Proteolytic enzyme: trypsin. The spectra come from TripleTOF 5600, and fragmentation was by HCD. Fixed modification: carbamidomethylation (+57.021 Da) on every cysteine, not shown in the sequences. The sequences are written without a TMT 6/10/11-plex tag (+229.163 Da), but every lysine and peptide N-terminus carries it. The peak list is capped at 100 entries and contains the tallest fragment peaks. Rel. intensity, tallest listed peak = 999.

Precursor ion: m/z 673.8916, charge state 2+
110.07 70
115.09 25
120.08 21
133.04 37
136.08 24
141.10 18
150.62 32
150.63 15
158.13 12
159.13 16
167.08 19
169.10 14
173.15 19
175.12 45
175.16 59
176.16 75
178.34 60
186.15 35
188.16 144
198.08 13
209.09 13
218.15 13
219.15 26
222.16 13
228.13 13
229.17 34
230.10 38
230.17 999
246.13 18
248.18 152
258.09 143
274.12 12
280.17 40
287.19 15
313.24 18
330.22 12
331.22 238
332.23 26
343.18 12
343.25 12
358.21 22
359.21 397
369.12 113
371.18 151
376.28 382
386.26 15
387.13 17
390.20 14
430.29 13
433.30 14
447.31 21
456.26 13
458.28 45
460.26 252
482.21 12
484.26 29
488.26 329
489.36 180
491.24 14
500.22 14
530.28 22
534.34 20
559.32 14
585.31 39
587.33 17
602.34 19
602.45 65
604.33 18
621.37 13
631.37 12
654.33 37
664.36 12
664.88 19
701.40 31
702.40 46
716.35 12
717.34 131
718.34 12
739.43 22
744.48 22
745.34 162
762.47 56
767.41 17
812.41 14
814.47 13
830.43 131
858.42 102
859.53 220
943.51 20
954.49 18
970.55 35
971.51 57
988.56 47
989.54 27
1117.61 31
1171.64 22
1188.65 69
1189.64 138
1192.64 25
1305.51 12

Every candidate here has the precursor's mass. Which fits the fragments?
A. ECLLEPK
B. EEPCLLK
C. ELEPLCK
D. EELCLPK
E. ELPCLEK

Pick B, EEPCLLK. b and y ions with a match: 4 for A, 12 for B, 4 for C, 6 for D and 4 for E.

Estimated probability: 99%
Annotation: 133.04: imm(C(cam)); 230.10: internal PC-28; 230.17: whole tag; 246.13: internal CL-28; 258.09: internal PC; 274.12: internal CL; 331.22: a1; 359.21: b1; 369.12: internal EPC-18; 371.18: internal PCL; 376.28: y1; 387.13: internal EPC; 460.26: a2; 484.26: internal PCLL; 488.26: b2; 489.36: y2; 500.22: internal EPCL; 585.31: b3; 602.45: y3; 664.88: parent-18^2; 717.34: a4; 745.34: b4; 762.47: y4; 830.43: a5; 858.42: b5; 859.53: y5; 943.51: a6; 970.55: y6-18; 971.51: b6; 988.56: y6